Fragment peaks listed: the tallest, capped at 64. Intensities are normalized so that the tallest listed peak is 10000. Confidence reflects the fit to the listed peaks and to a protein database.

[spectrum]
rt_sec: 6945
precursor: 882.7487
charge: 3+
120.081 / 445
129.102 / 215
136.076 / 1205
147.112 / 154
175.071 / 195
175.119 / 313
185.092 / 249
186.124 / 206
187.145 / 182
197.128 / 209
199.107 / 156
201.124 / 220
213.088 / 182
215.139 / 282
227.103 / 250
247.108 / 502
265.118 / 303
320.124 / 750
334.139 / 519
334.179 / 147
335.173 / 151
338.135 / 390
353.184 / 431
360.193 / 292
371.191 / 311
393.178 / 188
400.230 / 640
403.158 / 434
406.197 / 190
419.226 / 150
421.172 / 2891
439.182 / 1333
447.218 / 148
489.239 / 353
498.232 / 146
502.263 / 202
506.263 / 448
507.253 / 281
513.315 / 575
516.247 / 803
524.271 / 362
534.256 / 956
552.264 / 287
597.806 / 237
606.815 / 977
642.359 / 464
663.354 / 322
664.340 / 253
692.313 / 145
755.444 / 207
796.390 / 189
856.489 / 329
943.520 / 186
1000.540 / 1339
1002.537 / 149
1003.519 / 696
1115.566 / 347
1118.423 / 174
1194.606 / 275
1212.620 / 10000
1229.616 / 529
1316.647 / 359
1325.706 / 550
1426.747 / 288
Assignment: NVEGM(+15.99)GPC(+57.02)EQLVSPEPEIFVQDR
Reliability: 0.90
PTMs: oxidation on M5 and carbamidomethylation on C8; Molecular formula: C112H176N30O40S2; Theoretical neutral mass: 2645.2102 Da; Precursor error: +5.3 ppm; Explained intensity: 9%; Backbone bonds with an ion: 6 of 22; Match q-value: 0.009; Observed mass: 2645.224 Da
Fragment matches:
imm F 120.081
y1 175.119
a2 186.124
y8 2+ 502.263
y5 664.340
y8 1003.519
b10 1118.423
y10 1229.616
y11 1316.647

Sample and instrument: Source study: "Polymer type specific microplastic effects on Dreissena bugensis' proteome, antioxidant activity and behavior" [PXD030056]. The sample analysed here came from Dreissena rostriformis bugensis. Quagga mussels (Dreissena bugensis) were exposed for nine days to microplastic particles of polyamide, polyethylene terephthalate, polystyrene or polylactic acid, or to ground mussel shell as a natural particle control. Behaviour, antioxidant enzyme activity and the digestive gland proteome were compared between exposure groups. The digesting enzyme was trypsin. Acquisition instrument: Q Exactive HF-X.